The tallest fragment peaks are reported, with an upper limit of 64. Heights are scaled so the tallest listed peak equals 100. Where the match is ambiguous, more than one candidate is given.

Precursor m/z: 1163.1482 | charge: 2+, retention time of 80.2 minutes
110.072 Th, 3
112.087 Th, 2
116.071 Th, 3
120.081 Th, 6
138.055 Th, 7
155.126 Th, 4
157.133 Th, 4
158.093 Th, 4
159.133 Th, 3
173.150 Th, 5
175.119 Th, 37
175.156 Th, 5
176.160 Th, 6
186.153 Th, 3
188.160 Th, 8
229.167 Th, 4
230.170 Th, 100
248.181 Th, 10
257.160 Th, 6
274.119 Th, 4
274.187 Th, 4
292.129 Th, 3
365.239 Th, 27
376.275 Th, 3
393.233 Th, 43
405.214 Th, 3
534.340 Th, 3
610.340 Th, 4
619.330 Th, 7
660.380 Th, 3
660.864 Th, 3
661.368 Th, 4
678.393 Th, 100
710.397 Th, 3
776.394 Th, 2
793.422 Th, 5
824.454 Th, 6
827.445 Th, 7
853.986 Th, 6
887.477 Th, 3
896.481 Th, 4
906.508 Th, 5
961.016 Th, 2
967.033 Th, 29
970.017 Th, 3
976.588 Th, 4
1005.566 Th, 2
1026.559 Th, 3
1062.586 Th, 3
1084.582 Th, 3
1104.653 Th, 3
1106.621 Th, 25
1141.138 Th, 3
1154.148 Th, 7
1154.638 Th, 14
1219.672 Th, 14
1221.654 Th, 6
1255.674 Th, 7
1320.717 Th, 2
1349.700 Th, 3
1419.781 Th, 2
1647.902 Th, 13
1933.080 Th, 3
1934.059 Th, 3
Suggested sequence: [TMT6plex]-YPEK[TMT6plex]QDTVIDGSFIVR
Assignment confidence: 50%
Also possible: [TMT6plex]-YPEK[TMT6plex]QDTVLDGSFIVR - 50%
These differ only by I and L, which have the same mass.
Measured neutral mass: 2324.282 Da
Fragment assignments, assuming the first:
imm(R-NH3) 112.087
imm(F) 120.081
y(1)-NH3 158.093
y(1) 175.119
tag ion 230.170
y(2)-NH3 257.160
internal GSF-H2O 274.119
y(2) 274.187
internal GSF 292.129
a(1) 365.239
b(1) 393.233
internal GSFI 405.214
y(4) 534.340
b(3) 619.330
y(6)-H2O 660.380
y(6)-NH3 661.368
y(6) 678.393
b(8)++ 710.397
y(7)-NH3 776.394
y(7) 793.422
b(10)++ 824.454
internal PEK[TMT6plex]QD 827.445
y(13)++ 853.986
b(12)-H2O++ 887.477
b(12)++ 896.481
y(8) 906.508
b(13)-H2O++ 961.016
y(15)++ 967.033
b(13)++ 970.017
b(4) 976.588
y(9) 1005.566
b(14)++ 1026.559
b(5) 1104.653
y(10) 1106.621
prec-H2O++ 1154.148
prec-NH3++ 1154.638
b(6) 1219.672
y(11) 1221.654
b(7) 1320.717
y(12) 1349.700
b(8) 1419.781
b(10) 1647.902

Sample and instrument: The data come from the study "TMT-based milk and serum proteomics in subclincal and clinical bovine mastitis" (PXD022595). Sampled organism(s): Bos taurus. Conditions of this sample: material: serum. Protein cleavage by trypsin. Mass spectrometer: Q Exactive.